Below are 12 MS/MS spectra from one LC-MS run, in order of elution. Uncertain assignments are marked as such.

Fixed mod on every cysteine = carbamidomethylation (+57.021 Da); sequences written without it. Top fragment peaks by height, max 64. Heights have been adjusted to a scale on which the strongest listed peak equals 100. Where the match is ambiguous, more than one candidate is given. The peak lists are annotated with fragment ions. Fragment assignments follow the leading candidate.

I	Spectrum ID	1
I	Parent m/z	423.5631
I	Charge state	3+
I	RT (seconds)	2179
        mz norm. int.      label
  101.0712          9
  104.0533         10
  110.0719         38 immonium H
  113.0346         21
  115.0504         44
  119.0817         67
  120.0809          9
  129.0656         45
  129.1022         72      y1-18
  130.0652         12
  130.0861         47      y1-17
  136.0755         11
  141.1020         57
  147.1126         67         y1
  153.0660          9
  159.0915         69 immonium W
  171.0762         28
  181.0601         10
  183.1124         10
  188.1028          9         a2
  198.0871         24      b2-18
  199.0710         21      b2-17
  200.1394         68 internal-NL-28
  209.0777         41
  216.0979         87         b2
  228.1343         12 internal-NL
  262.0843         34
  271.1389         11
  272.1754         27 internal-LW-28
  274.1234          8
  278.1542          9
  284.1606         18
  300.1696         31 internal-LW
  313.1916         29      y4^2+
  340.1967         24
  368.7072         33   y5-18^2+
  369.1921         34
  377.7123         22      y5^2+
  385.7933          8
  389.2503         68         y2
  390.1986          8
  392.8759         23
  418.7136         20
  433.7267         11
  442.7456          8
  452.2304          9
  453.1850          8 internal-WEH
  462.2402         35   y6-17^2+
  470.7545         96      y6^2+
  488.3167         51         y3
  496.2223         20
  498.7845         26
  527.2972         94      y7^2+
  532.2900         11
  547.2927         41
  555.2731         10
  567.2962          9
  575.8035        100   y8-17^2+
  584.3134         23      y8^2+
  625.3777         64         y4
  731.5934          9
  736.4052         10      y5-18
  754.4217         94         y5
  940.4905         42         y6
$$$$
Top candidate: TNLWEHVK[GG]K (99%)
Calculated mass: 1267.6673 Da; Mass error: +0.1 ppm; Order not shown by the fragments: none

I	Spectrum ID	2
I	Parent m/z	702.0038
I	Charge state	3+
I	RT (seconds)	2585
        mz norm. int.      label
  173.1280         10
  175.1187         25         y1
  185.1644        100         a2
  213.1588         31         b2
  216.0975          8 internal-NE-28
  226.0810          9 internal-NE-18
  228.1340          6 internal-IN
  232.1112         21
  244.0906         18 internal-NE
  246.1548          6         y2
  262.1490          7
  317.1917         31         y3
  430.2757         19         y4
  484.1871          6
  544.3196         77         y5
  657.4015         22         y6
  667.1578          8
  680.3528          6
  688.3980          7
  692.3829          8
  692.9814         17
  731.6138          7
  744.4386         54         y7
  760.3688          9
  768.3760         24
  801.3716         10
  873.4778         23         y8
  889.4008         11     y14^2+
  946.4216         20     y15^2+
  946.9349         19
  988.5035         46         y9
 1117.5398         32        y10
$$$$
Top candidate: VINEECK[GG]EN[Deamidated]ESINLAAR (90%)
Calculated mass: 2102.9902 Da; Mass error: -0.3 ppm; Order not shown by the fragments: V1-I2, E4-K7

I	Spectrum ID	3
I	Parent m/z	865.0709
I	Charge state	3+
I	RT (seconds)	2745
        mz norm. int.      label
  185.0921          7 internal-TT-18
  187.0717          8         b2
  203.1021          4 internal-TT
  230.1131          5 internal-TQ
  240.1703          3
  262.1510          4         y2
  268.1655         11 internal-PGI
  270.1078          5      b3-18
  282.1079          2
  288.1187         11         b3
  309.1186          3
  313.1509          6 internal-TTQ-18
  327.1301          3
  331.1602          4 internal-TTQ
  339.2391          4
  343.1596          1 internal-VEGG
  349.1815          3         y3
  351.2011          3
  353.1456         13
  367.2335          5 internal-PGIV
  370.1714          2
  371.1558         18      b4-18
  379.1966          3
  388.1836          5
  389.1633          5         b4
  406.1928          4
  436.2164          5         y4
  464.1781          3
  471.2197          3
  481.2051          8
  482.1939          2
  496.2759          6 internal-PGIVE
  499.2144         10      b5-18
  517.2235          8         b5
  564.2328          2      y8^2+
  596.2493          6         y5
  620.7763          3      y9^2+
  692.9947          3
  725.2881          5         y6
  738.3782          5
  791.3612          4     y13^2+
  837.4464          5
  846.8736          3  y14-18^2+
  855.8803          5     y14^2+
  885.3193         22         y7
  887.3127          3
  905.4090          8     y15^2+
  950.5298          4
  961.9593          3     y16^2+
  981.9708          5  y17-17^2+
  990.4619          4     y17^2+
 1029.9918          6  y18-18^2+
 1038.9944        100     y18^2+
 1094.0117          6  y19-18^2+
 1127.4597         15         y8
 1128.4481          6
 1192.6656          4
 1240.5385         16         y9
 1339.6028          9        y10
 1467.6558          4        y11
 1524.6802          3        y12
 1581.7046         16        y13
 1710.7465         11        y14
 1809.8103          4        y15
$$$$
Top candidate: AN[Deamidated]TTQPGIVEGGQVLK[GG]CECSSSR (90%)
Calculated mass: 2592.1908 Da; Mass error: +0.0 ppm; Order not shown by the fragments: A1-N2, S22-R23

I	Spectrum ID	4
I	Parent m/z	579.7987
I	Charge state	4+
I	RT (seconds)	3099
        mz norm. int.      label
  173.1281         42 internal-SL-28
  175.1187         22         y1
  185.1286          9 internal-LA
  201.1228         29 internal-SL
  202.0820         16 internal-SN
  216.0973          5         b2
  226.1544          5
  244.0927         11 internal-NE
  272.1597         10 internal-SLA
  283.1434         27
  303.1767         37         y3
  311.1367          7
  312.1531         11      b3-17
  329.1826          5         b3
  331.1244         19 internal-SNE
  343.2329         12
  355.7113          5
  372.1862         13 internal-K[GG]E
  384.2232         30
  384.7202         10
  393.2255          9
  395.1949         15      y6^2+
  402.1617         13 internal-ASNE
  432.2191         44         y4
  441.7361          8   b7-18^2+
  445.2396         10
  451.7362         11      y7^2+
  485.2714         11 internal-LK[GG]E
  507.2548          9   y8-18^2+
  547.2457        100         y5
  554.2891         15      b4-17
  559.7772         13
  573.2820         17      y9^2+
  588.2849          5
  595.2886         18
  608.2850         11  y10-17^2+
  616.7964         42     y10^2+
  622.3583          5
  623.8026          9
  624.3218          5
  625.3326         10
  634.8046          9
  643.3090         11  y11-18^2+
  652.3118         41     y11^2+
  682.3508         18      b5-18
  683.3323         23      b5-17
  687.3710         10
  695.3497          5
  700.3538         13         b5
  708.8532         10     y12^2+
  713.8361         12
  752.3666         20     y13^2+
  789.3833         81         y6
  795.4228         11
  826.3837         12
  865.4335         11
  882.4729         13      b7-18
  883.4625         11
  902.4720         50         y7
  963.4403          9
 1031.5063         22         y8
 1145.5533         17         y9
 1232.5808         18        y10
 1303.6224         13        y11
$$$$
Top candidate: QSLK[GG]ELSLASNELK[GG]DEGAR (90%)
Calculated mass: 2315.1717 Da; Mass error: -2.6 ppm; Order not shown by the fragments: Q1-S2, K4-E5, G17-A18

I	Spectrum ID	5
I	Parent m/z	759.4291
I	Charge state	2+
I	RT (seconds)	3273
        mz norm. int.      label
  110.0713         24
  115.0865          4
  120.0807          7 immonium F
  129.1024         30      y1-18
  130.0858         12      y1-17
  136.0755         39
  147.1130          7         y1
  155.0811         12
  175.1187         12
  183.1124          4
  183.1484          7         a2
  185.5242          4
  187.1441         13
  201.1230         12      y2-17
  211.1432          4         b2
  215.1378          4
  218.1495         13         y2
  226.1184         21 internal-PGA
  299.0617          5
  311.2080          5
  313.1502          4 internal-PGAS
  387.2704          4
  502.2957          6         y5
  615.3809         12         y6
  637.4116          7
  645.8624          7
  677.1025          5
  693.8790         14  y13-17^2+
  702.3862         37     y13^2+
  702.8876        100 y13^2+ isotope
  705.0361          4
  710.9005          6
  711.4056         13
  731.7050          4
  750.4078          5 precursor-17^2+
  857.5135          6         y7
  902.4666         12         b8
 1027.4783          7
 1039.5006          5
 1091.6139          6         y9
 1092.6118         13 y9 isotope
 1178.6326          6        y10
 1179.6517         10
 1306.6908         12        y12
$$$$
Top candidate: IPGASSFK[GG]LGNLAK at M+1 (99%)
Calculated mass: 1515.8409 Da; Order not shown by the fragments: G3-A4, S6-F7, G10-L12

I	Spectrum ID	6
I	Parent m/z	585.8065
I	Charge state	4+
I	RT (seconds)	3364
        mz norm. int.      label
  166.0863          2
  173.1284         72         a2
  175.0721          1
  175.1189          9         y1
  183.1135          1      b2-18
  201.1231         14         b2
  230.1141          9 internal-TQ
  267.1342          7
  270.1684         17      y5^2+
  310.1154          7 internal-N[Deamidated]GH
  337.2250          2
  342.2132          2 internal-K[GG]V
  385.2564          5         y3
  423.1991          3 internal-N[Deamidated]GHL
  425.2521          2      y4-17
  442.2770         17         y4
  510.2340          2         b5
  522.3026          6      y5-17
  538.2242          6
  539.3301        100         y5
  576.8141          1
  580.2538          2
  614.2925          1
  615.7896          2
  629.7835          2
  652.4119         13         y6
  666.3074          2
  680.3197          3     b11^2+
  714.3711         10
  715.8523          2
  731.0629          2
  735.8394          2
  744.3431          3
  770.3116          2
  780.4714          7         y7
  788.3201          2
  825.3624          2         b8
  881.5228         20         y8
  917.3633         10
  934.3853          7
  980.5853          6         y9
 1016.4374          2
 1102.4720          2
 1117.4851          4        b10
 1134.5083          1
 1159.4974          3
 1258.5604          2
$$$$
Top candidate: TVN[Deamidated]GHLDSYEK[GG]VTQLPGPIR at M+1 (90%)
Calculated mass: 2338.1917 Da; Order not shown by the fragments: T1-V2, N3-H5, L6-S8, Y9-E10, P18-I19

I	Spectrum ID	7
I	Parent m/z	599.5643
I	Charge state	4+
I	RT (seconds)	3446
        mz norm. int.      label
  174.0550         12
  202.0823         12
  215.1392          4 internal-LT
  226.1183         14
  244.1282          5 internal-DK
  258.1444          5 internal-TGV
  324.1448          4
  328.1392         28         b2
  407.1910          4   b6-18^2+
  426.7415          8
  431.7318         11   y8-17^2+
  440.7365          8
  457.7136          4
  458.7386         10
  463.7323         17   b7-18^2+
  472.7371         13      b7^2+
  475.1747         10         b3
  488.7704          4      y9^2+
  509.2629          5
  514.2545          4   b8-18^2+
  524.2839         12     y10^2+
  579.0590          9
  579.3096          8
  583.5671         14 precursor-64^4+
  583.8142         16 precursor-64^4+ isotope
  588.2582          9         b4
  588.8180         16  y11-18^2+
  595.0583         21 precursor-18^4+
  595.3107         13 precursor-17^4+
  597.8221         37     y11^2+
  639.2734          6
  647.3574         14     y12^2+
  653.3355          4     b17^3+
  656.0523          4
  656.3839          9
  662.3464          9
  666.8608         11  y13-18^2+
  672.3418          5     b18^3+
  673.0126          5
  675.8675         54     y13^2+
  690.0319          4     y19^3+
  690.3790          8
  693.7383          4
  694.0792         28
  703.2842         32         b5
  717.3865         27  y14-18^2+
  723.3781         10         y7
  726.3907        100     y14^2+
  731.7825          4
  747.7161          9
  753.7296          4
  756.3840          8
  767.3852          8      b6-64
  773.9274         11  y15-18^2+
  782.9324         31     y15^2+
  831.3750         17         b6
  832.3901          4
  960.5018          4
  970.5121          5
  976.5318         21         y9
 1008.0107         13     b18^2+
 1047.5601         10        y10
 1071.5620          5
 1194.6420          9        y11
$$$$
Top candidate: HW[Trp->Kynurenin]M[Oxidation]LDKLTGVFAPRPSTGPHK (90%)
Calculated mass: 2394.2267 Da; Mass error: +0.6 ppm; Order not shown by the fragments: H1-W2, P13-R14, P15-T17, P19-K21

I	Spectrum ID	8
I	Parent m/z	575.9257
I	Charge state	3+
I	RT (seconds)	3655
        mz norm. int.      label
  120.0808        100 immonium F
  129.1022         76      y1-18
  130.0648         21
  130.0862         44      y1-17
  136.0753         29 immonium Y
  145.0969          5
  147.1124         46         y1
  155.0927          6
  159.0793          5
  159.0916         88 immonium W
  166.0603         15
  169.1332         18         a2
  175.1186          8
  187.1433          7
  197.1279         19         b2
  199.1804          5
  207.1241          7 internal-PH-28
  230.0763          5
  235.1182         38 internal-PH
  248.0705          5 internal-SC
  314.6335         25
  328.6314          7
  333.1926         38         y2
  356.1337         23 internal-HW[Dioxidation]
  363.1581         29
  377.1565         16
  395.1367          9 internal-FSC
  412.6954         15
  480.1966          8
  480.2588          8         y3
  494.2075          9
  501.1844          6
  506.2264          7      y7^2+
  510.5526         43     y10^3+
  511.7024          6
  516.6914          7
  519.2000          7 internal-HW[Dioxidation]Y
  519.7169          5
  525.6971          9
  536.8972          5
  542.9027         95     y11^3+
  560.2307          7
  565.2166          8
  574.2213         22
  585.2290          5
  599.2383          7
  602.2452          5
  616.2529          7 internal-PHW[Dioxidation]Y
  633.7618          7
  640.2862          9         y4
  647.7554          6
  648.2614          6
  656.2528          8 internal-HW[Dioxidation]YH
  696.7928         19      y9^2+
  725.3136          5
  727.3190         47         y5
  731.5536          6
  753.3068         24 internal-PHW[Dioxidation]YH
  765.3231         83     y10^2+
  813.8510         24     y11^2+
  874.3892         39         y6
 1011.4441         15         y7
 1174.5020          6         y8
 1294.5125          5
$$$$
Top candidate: VPHW[Dioxidation]YHFSCFWK (90%)
Calculated mass: 1724.7558 Da; Mass error: -0.3 ppm; Order not shown by the fragments: none

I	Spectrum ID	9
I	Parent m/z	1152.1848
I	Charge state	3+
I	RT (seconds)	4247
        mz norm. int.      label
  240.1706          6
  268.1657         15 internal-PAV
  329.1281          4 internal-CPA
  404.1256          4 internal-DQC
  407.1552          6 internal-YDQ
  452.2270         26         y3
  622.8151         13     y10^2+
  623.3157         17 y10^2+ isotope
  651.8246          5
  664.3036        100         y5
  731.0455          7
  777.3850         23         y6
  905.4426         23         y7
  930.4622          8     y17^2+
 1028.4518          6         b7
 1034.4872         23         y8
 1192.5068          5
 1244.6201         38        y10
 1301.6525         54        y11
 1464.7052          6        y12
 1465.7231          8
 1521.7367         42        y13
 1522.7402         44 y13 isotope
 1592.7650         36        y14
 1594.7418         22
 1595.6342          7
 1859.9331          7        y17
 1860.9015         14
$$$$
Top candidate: DICSK[GG]YFYDQCPAVAGYGPIEQLPDYNR at M+1 (45%); else DICSK[GG]YFYDQ[Deamidated]CPAVAGYGPIEQLPDYNR (40%)
Either deamidation, or the instrument picked a heavier isotope.

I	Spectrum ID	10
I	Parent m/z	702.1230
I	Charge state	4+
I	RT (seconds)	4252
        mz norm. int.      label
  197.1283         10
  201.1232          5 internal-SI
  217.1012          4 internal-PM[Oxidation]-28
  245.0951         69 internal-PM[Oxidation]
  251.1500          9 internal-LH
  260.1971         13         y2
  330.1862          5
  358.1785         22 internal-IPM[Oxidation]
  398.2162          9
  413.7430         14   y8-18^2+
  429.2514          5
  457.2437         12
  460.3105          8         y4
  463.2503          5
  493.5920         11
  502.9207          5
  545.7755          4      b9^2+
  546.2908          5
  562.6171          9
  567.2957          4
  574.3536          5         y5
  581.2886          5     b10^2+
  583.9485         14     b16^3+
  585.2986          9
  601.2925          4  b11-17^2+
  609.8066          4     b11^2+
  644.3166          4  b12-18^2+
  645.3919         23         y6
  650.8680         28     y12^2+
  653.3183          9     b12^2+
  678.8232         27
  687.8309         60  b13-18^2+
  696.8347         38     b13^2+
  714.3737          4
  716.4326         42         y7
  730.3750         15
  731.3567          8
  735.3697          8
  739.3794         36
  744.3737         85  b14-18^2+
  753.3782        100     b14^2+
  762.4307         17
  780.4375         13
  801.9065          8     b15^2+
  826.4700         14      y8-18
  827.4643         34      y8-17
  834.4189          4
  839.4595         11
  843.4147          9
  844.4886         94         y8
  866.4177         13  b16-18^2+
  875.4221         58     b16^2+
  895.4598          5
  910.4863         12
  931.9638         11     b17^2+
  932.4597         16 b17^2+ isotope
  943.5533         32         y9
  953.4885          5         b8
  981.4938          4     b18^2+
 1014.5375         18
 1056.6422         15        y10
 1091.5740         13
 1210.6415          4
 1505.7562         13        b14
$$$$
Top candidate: KAVAW[Dioxidation]LHDHAGSSIPM[Oxidation]LVQAANSLLK (75%); else anything else (25%)

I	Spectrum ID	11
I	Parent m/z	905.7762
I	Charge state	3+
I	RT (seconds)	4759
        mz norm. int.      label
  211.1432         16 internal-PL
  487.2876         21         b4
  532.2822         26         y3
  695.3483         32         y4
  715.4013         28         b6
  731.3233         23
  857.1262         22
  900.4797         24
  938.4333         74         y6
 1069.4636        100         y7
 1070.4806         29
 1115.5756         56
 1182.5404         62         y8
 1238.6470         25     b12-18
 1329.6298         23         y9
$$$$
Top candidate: YPLIIDPSGQATEFIMNEYK[GG]DR at M+1 (90%)
Calculated mass: 2713.3058 Da; Order not shown by the fragments: Y1-I4, I5-D6, P7-E13, N17-E18, K20-R22

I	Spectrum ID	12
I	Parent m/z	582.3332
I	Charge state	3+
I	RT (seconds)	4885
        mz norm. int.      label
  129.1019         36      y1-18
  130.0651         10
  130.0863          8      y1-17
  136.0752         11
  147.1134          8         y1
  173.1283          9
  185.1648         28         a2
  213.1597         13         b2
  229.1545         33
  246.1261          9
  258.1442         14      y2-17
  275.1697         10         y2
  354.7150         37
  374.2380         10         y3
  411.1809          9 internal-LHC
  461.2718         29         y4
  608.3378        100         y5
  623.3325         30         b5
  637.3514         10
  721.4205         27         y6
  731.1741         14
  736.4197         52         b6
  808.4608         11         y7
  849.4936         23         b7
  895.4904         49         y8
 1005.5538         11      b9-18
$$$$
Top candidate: VILHCLLSSIFSVQK at M+1 (99%)
Calculated mass: 1742.9753 Da; Order not shown by the fragments: V1-I2, L3-C5

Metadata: The analysed material came from Mus musculus. The study profiles protein ubiquitination in mouse macrophages polarized by different stimuli. Macrophages treated with PBS (control), LPS (pro-inflammatory) or IL-4 (alternative stimulation) were subjected to ubiquitin-remnant (K-ε-GG) peptide enrichment and label-free LC-MS/MS, one run per condition. Conditions of this sample: material: macrophages; treatment: lipopolysaccharide; extract: K-ε-GG ubiquitin remnant peptide enrichment. The peptides result from digestion with trypsin. The measurements used Q Exactive as the mass spectrometer and HCD for fragmentation.